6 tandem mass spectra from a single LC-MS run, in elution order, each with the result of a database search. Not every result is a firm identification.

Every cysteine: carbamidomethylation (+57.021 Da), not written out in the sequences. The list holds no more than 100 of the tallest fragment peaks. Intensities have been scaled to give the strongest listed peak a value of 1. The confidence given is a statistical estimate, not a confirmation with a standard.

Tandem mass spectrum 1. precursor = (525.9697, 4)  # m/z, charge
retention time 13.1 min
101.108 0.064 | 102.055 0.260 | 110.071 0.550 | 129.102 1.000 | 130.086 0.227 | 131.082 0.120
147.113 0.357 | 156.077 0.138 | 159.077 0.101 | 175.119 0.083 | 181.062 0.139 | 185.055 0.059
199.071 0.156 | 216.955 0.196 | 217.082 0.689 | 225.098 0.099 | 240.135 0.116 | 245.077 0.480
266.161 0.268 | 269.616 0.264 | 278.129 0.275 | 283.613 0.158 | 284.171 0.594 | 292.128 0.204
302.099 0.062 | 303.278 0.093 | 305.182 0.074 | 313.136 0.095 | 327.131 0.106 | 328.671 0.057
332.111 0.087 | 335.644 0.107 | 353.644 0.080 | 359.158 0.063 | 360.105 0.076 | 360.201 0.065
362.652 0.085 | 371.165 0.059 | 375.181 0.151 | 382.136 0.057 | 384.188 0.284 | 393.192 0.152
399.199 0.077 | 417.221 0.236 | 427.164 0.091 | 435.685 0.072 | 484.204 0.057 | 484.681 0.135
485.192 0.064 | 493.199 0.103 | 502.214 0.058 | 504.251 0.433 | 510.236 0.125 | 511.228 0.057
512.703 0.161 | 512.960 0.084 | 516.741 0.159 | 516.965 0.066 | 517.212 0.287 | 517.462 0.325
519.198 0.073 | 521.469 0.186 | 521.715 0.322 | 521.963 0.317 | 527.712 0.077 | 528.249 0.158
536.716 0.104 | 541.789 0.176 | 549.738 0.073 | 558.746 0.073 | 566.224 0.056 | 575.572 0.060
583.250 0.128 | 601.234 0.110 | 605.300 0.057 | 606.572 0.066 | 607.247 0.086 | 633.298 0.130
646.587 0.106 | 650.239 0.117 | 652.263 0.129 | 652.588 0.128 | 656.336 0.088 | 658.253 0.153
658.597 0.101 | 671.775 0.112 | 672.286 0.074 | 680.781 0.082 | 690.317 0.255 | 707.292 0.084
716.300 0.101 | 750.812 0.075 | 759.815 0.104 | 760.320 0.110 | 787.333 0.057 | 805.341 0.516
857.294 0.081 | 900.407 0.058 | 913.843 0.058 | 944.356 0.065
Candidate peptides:
1) KDDSHSAEDSEDEKEDHK | very high
Explained intensity: 52%
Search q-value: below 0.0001
Species: Homo sapiens
Assigned peaks: 147.113 [y1], 284.171 [y2], 399.199 [y3], 528.249 [y4], 656.336 [y5], 328.671 [y5(2+)], 393.192 [y6(2+)], 900.407 [y7], 558.746 [y9(2+)], 680.781 [y11(2+)], 716.300 [y12(2+)], 759.815 [y13(2+)], 658.253 [y17(3+)], 359.158 [b3], 583.250 [b5], 292.128 [b5(2+)], 335.644 [b6(2+)], 371.165 [b7(2+)], 435.685 [b8(2+)], 493.199 [b9(2+)], 536.716 [b10(2+)], 601.234 [b11(2+)], 606.572 [b16(3+)], 652.263 [b17(3+)], 129.102 [y1-18], 130.086 [y1-17], 266.161 [y2-18], 510.236 [y4-18], 384.188 [y6-18(2+)], 549.738 [y9-18(2+)], 607.247 [y10-18(2+)], 671.775 [y11-18(2+)], 707.292 [y12-18(2+)], 750.812 [y13-18(2+)], 566.224 [b5-17], 283.613 [b5-17(2+)], 327.131 [b6-17(2+)], 362.652 [b7-17(2+)], 484.681 [b9-17(2+)], 527.712 [b10-18(2+)], 650.239 [b12-17(2+)], 101.108 [a1], 521.469 [precursor-18(4+)], 521.715 [precursor-17(4+)], 332.111 [internal-EDS], 382.136 [internal-EDH], 502.214 [internal-EDEK], 102.055 [E immonium], 110.071 [H immonium], 521.963 [precursor-17(4+) iso1], 760.320 [y13(2+) iso1]

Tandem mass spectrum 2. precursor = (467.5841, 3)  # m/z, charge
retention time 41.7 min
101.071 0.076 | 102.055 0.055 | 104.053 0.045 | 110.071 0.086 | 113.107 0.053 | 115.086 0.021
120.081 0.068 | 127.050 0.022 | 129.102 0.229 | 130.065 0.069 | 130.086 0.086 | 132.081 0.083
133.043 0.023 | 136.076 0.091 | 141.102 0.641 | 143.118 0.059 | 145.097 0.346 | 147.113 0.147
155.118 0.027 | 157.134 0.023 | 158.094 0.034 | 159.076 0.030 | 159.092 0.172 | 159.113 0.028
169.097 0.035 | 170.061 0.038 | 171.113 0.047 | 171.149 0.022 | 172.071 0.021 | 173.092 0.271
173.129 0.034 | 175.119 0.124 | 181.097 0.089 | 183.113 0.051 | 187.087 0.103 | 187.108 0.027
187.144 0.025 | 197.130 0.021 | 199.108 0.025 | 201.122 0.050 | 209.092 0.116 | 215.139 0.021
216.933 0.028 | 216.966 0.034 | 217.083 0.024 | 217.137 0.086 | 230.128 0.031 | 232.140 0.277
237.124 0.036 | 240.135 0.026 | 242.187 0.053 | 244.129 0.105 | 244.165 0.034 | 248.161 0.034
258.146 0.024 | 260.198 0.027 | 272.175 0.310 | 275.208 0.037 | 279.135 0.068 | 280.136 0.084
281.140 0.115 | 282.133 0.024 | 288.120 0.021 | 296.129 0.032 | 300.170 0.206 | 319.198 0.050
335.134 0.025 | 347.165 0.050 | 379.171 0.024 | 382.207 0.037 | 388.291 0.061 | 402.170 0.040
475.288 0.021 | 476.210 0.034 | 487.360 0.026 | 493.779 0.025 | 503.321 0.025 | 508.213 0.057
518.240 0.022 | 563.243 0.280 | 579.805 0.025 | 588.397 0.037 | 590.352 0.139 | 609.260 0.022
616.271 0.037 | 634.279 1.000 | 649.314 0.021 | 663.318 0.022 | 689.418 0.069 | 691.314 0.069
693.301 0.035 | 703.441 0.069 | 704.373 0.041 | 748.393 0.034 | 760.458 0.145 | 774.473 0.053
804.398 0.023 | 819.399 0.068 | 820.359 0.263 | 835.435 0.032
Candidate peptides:
1) QPGNETADTVLKK | high
Explained intensity: 13%
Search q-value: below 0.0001
Species: Homo sapiens
Assigned peaks: 147.113 [y1], 275.208 [y2], 388.291 [y3], 487.360 [y4], 703.441 [y6], 774.473 [y7], 129.102 [y1-18], 130.086 [y1-17], 493.779 [y9-18(2+)], 579.805 [y11-17(2+)], 209.092 [b2-17], 379.171 [b4-18], 508.213 [b5-18], 609.260 [b6-18], 101.071 [a1], 102.055 [E immonium]
Likely also present: TAAVSAIATK, charge 2, m/z 466.77; its peaks: 173.092 [b2], 244.129 [b3], 248.161 [y2], 319.198 [y3], 503.321 [y5], 590.352 [y6], 689.418 [y7], 760.458 [y8]

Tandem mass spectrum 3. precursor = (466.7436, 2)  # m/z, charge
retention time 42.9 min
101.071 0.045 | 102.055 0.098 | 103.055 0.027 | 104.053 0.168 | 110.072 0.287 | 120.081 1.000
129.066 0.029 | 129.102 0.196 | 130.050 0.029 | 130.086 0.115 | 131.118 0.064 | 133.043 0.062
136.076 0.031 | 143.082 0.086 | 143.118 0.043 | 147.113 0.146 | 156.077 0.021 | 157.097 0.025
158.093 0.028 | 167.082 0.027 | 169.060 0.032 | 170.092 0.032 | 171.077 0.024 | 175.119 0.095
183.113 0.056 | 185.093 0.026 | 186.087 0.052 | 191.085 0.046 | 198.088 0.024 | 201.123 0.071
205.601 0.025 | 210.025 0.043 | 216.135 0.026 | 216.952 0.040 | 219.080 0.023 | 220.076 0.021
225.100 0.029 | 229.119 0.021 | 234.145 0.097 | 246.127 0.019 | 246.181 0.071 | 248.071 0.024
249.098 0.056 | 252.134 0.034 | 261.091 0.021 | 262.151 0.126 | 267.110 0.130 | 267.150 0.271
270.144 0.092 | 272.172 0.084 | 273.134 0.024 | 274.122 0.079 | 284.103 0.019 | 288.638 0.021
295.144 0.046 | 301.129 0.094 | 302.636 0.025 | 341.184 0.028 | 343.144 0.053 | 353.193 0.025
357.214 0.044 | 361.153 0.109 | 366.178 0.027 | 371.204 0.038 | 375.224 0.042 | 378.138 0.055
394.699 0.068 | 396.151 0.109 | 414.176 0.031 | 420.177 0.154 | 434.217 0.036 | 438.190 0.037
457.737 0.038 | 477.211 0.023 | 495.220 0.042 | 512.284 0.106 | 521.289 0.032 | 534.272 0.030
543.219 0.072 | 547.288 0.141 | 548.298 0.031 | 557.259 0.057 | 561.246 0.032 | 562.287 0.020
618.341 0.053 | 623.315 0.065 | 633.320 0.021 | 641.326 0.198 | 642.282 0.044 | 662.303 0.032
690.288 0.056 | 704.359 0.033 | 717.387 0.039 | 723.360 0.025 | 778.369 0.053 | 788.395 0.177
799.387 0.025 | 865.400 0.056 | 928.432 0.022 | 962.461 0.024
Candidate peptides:
1) QSGIGLDSR | moderate
Assigned peaks: 175.119 [y1], 262.151 [y2], 547.288 [y5], 717.387 [y7], 158.093 [y1-17], 198.088 [b2-18], 101.071 [a1], 457.737 [precursor-18(2+)]

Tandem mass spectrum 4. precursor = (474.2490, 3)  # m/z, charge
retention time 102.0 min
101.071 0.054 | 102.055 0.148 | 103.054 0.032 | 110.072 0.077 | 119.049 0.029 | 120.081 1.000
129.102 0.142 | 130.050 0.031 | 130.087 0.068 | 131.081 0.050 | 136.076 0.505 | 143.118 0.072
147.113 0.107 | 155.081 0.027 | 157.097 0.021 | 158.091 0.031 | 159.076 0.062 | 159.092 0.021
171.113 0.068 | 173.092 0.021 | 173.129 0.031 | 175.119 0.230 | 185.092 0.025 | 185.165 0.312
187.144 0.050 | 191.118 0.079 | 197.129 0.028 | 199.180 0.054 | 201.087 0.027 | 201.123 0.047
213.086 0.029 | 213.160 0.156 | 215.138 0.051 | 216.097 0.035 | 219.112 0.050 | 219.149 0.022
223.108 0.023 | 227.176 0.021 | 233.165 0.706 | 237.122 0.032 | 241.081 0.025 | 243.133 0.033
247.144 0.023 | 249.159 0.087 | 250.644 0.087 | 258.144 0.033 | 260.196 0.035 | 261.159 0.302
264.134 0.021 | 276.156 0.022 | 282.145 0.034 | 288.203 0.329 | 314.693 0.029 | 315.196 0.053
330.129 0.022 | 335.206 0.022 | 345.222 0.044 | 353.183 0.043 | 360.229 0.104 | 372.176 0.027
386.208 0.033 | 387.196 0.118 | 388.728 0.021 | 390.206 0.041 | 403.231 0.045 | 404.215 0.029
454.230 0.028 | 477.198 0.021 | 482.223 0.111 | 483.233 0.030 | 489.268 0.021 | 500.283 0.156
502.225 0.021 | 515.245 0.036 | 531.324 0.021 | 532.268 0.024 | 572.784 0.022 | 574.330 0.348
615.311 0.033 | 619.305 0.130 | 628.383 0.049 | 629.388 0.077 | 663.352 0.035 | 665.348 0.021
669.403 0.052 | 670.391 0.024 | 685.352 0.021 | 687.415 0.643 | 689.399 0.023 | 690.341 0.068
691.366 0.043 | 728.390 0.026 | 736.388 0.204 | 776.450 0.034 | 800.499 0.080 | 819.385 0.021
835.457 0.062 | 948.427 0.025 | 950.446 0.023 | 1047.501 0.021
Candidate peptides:
1) IVFLEEASQQEK | very high
Explained intensity: 30%
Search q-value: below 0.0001
Species: Homo sapiens
Assigned peaks: 147.113 [y1], 276.156 [y2], 404.215 [y3], 532.268 [y4], 619.305 [y5], 690.341 [y6], 819.385 [y7], 948.427 [y8], 213.160 [b2], 360.229 [b3], 129.102 [y1-18], 130.087 [y1-17], 258.144 [y2-18], 386.208 [y3-18], 515.245 [y4-17], 185.165 [a2], 330.129 [internal-EEA], 372.176 [internal-LEE], 390.206 [internal-FLE], 489.268 [internal-VFLE], 101.071 [Q immonium], 102.055 [E immonium], 120.081 [F immonium]

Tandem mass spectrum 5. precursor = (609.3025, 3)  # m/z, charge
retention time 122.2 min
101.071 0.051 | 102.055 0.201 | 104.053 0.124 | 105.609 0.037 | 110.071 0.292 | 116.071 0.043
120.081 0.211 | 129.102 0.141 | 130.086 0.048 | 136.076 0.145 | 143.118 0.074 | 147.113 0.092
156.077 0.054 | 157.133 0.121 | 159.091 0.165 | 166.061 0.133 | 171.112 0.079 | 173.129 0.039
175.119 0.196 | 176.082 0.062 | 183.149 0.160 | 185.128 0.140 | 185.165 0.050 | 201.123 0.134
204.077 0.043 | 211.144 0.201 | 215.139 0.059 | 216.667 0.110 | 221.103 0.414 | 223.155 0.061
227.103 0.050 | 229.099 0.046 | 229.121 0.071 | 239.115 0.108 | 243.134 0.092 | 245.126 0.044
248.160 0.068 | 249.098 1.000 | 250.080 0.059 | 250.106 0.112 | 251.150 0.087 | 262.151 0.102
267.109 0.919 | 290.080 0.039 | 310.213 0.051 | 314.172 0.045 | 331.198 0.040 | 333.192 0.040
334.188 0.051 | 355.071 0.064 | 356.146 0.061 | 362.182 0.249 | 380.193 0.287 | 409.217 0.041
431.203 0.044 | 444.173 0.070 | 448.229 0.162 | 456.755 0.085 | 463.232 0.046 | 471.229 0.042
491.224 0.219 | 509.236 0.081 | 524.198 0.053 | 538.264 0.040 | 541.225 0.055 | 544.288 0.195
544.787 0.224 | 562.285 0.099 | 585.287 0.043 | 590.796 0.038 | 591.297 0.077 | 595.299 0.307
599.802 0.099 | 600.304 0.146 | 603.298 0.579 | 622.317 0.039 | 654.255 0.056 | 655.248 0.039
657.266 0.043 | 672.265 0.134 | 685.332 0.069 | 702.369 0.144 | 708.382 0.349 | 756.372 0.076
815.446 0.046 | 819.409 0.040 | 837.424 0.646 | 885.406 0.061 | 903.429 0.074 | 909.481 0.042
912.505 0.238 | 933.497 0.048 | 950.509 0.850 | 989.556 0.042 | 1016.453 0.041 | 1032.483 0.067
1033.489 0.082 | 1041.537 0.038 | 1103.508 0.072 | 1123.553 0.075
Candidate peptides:
1) QEDAPMIEPLVPEETK | very high
Explained intensity: 17%
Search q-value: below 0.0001
Species: Homo sapiens
Assigned peaks: 147.113 [y1], 248.160 [y2], 603.298 [y5], 702.369 [y6], 815.446 [y7], 912.505 [y8], 456.755 [y8(2+)], 1041.537 [y9], 444.173 [b4], 541.225 [b5], 672.265 [b6], 129.102 [y1-18], 130.086 [y1-17], 116.071 [y2-17(2+)], 585.287 [y5-18], 524.198 [b5-17], 654.255 [b6-18], 101.071 [a1], 102.055 [E immonium], 104.053 [M immonium]
Likely also present: IAEFAFEYAR, charge 2, m/z 608.80; its peaks: 175.119 [y1], 185.128 [b2], 314.172 [b3], 409.217 [y3], 538.264 [y4], 685.332 [y5], 756.372 [y6], 1032.483 [y8], 1103.508 [y9]

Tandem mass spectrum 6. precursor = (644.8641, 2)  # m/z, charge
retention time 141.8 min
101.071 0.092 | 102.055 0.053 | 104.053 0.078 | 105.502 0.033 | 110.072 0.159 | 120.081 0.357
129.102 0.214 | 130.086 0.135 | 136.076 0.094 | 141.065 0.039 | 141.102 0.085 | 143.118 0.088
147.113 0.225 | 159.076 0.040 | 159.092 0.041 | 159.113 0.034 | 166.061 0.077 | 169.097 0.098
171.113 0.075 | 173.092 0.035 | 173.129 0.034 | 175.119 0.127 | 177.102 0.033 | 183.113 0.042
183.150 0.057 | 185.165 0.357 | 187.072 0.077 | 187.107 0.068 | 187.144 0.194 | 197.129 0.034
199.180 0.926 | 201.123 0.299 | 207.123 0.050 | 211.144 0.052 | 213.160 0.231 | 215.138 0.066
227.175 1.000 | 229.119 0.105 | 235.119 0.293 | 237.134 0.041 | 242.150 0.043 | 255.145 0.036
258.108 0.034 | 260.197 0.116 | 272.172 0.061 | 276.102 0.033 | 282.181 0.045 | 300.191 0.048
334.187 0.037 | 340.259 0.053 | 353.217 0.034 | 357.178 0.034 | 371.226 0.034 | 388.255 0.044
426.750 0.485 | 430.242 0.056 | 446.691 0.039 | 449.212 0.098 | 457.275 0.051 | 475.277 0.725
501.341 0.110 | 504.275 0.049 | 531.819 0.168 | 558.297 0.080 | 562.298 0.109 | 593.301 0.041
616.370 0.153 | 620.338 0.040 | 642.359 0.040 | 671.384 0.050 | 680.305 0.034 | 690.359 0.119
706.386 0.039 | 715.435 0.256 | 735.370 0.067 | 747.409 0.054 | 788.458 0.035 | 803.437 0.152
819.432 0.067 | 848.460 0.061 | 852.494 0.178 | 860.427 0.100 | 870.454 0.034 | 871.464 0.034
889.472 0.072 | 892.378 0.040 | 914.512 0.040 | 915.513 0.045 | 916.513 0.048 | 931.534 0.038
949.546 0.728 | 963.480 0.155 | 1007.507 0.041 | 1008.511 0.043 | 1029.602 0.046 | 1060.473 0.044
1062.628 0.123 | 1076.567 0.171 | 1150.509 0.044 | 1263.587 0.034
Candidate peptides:
1) VLLDLDMQTIK | high
Explained intensity: 16%
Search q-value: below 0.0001
Species: Homo sapiens
Assigned peaks: 147.113 [y1], 260.197 [y2], 620.338 [y5], 735.370 [y6], 848.460 [y7], 963.480 [y8], 1076.567 [y9], 213.160 [b2], 129.102 [y1-18], 130.086 [y1-17], 185.165 [a2], 101.071 [Q immonium], 104.053 [M immonium]

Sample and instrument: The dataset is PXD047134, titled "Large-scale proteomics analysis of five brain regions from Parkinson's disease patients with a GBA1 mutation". Sampled organism(s): Homo sapiens. The sample: material: brain tissue; clinical group: idiopathic Parkinson's disease. For digestion, trypsin was used. Recorded with HCD fragmentation (instrument: Q Exactive HF).